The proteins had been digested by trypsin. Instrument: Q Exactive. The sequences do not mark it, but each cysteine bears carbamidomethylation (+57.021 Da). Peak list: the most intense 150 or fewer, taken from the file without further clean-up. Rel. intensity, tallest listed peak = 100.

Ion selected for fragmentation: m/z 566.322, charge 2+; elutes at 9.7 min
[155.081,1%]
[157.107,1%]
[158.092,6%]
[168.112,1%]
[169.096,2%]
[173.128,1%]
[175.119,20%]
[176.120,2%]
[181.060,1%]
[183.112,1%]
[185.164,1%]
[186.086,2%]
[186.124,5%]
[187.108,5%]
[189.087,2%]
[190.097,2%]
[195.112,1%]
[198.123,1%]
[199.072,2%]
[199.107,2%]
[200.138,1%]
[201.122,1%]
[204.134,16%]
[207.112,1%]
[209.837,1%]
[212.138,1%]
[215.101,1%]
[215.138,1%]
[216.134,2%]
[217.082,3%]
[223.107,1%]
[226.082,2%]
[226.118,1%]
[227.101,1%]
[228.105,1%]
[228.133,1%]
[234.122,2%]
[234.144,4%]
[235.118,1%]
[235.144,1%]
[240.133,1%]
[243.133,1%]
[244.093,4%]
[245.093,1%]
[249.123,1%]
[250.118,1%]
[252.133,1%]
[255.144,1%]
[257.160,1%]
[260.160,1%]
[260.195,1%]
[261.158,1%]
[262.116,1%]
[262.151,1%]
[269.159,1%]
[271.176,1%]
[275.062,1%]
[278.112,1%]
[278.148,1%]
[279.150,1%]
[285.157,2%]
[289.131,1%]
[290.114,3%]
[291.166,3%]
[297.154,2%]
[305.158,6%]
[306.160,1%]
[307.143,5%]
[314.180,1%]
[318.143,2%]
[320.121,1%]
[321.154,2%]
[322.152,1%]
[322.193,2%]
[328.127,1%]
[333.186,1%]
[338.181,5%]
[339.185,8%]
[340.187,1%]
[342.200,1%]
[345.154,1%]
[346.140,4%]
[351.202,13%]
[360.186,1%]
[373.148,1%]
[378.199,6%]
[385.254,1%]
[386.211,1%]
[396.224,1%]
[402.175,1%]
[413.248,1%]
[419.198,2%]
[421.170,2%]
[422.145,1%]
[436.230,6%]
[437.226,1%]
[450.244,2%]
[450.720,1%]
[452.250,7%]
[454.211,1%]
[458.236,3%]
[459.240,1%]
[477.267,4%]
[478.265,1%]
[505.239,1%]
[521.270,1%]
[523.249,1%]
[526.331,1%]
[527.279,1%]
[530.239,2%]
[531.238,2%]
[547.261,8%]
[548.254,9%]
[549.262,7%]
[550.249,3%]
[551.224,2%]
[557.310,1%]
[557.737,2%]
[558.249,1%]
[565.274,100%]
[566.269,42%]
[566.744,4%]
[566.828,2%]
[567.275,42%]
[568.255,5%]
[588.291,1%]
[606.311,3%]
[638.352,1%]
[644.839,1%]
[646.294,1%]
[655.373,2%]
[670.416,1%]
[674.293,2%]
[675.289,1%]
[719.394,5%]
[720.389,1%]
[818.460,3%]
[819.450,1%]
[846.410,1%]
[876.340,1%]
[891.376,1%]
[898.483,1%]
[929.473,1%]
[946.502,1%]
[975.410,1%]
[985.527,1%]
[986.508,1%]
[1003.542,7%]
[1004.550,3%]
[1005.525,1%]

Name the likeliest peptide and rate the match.
KGQVLEVSGSK
Probability: 0.99

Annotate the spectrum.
{"168.11": "b2-H2O", "169.10": "b2-NH3", "186.12": "b2", "216.13": "y2-H2O", "234.14": "y2", "235.14": "y2 isotope", "285.16": "GQV internal", "291.17": "y3", "297.15": "b3-NH3", "314.18": "b3", "342.20": "VLE internal", "360.19": "y4-H2O", "378.20": "y4", "385.25": "a4", "396.22": "b4-NH3", "413.25": "b4", "477.27": "y5", "526.33": "b5", "557.31": "precursor-H2O 2+", "588.29": "y6-H2O", "606.31": "y6", "638.35": "b6-NH3", "655.37": "b6", "719.39": "y7", "818.46": "y8", "898.48": "b9", "929.47": "y9-NH3", "946.50": "y9", "985.53": "b10", "986.51": "y10-NH3", "1003.54": "y10", "1004.55": "y10 isotope"}

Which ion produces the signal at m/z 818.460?
mz=818.460; ion=y8; description=the last 8 residues (VLEVSGSK), charge 1+